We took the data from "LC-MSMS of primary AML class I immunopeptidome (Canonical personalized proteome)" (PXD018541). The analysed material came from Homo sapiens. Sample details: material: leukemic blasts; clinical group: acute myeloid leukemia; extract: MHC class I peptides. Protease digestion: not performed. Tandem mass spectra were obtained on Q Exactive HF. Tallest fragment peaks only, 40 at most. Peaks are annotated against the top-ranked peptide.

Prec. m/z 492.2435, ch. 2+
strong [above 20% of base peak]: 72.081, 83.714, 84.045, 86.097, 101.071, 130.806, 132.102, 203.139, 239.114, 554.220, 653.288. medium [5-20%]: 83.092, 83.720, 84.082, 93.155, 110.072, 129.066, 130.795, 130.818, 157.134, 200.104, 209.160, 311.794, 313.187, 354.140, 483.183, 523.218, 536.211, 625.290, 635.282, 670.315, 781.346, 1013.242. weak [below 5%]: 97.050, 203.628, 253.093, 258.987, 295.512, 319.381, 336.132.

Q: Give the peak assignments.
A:
- 132.102: y1
- 203.139: y2
- 239.114: b2
- 354.140: b3
- 483.183: b4
- 554.220: b5
- 653.288: b6
- 781.346: b7
- 313.187: y3-H2O
- 336.132: b3-H2O
- 536.211: b5-H2O
- 635.282: b6-H2O
- 625.290: a6
- 200.104: QA internal
- 253.093: HD internal
- 72.081: immonium V
- 84.045: immonium E-H2O
- 86.097: immonium L/I
- 101.071: immonium Q
- 110.072: immonium H

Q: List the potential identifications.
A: THDEAVQAL
Posterior probability: 99%

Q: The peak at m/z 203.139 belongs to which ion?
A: m/z 203.139 = y2; the last 2 residues (AL), charge 1+.

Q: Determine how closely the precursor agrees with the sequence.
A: Referenced to the computed m/z of 492.2433, the error is +0.5 ppm.

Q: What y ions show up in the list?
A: y1 and y2.

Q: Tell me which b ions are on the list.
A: b2, b3, b4, b5, b6 and b7.